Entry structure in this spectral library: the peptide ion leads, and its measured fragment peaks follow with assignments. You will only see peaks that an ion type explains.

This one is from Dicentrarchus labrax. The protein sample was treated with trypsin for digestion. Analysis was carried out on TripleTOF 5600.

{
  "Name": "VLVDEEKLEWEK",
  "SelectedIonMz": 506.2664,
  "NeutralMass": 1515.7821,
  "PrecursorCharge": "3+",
  "MZ": [130.088, 185.166, 213.160, 591.273, 704.367, 832.445, 943.498, 961.495, 1090.553, 1205.586, 1304.626, 1417.739],
  "ab": [71, 355, 429, 141, 234, 141, 71, 71, 177, 151, 999, 431],
  "ann": ["y1-NH3", "a2", "b2", "y4", "y5", "y6", "y7-H2O", "y7", "y8", "y9", "y10", "y11"]
}
Reliability: confident, 99%